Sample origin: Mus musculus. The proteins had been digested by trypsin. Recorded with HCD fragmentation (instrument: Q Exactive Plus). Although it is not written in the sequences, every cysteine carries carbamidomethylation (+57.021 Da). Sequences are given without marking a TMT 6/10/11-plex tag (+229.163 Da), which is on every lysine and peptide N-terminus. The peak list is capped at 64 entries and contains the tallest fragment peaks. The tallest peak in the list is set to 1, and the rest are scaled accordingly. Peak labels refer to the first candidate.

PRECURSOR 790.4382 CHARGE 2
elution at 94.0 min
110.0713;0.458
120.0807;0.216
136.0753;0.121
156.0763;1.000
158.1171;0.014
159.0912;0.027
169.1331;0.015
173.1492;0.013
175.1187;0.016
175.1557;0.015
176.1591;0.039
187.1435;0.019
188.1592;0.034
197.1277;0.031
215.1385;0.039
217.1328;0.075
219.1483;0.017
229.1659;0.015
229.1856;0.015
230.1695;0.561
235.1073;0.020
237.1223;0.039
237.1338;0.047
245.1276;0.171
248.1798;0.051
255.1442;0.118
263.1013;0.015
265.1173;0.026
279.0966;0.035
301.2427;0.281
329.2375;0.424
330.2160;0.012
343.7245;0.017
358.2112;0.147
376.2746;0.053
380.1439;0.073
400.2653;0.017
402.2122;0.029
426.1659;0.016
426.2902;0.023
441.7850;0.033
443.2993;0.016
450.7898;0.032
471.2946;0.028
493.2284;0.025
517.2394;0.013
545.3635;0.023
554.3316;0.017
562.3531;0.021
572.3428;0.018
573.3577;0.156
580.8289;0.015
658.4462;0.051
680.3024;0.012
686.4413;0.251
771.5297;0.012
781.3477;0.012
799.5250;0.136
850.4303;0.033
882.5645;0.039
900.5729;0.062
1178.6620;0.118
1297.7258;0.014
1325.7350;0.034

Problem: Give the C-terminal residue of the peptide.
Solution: Residue: histidine (H).

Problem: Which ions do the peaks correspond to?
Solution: [(110.07, "Imm-H"), (120.08, "Imm-F"), (136.08, "Imm-Y"), (156.08, "y1"), (187.14, "internal LT-CO"), (197.13, "internal LT-H2O"), (215.14, "internal LT"), (217.13, "internal PF-CO"), (230.17, "tag ion"), (235.11, "internal DF-CO"), (237.12, "internal TY-CO"), (237.13, "y2-H2O"), (245.13, "internal PF"), (255.14, "y2"), (263.10, "internal DF"), (265.12, "internal TY"), (279.10, "internal YD"), (301.24, "a1"), (329.24, "b1"), (358.21, "internal PFI"), (380.14, "internal TYD"), (402.21, "y3"), (426.17, "internal YDF"), (426.29, "b2"), (471.29, "internal PFIL"), (493.23, "internal LTYD"), (517.24, "y4"), (545.36, "a3"), (572.34, "internal PFILT"), (573.36, "b3"), (658.45, "a4"), (680.30, "y5"), (686.44, "b4"), (771.53, "a5"), (781.35, "y6"), (799.53, "b5"), (882.56, "b6-H2O"), (900.57, "b6"), (1178.66, "b8"), (1325.74, "b9")]

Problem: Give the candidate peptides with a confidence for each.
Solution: VPFILTYDFVH
Assignment confidence: confident, 99%

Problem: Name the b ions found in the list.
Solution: b1, b2, b3, b4, b5, b6, b8 and b9.

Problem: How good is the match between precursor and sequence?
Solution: From the calculated m/z, 790.4397, an error of -1.9 ppm follows.